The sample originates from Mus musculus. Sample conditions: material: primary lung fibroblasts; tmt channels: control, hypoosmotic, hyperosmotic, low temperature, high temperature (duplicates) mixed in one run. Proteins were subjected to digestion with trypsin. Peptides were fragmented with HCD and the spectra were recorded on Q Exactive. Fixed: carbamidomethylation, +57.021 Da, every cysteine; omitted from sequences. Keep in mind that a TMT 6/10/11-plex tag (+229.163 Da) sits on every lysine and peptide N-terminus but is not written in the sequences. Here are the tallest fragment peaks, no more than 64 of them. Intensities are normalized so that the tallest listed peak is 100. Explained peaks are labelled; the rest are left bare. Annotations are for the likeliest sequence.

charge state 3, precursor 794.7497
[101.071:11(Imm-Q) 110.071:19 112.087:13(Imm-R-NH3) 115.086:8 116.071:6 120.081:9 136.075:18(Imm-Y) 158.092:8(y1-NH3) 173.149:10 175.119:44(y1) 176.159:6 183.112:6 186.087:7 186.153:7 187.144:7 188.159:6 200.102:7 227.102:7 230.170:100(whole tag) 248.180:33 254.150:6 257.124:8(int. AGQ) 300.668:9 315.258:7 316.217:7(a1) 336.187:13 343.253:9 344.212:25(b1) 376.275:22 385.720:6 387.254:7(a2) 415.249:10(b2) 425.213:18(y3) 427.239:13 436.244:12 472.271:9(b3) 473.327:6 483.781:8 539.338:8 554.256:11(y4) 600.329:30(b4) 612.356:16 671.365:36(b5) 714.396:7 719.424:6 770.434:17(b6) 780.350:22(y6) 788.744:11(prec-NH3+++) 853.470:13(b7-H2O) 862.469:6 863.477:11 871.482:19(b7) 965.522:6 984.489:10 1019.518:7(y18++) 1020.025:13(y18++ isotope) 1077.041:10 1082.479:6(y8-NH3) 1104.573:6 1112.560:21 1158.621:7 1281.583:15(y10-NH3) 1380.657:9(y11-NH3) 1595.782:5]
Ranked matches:
1. NAGQAVTIVAQYRPEEYSR with an M+1 precursor 90%
Modified residues: only the fixed ones
Formula: C101[13C]4H166N29[15N]O33
Theoretical neutral mass: 2380.2338 Da
Intensity explained: 57%
Bond coverage: 11 of 18
Source protein: Disks large homolog 1 (Dlg1, Q811D0)
Neutral mass: 2381.227 Da (M+1 peak)
Order not fixed by the main ion series: I8-R13, P14-E15, Y17-S18